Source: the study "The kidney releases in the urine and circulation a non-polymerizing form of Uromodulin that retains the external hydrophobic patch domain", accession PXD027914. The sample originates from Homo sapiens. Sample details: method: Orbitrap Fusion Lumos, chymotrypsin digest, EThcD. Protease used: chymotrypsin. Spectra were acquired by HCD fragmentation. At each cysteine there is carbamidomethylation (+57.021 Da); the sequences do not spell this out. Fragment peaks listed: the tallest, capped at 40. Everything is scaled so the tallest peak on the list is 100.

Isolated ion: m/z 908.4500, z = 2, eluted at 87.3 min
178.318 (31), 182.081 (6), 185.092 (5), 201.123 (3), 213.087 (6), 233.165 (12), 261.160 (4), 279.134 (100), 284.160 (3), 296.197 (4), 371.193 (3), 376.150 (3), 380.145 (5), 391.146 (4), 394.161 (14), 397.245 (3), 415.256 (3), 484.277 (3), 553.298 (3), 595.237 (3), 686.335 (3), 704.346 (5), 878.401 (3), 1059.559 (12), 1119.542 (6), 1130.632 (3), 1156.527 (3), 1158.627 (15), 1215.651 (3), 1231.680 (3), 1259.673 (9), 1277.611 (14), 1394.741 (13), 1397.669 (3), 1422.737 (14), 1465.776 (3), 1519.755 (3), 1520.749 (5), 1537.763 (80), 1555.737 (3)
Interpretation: LFGTGAIRNEVTYDPY 0.99
Chemical formula: C83H122N20O26 | Theoretical neutral mass: 1814.8839 Da | Mass error: +0.8 ppm | Share of listed intensity explained: 77% | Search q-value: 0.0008 | From protein: IgGFc-binding protein (FCGBP, Q9Y6R7) | Position in protein: 317-332 | Measured neutral mass: 1814.885 Da
Assignments: 279.134 = y2, 1537.763 = b14, 1158.627 = b11, 394.161 = y3, 1422.737 = b13, 1394.741 = a13, 1059.559 = b10, 233.165 = a2, 1259.673 = b12, 213.087 = int DP, 182.081 = y1, 380.145 = int TYD, 185.092 = int DP-CO, 1520.749 = b14-NH3, 261.160 = b2, 1130.632 = a11, 1555.737 = y14, 201.123 = int VT, 1519.755 = b14-H2O, 1231.680 = a12, 1156.527 = y9, 376.150 = y3-H2O, 1397.669 = y12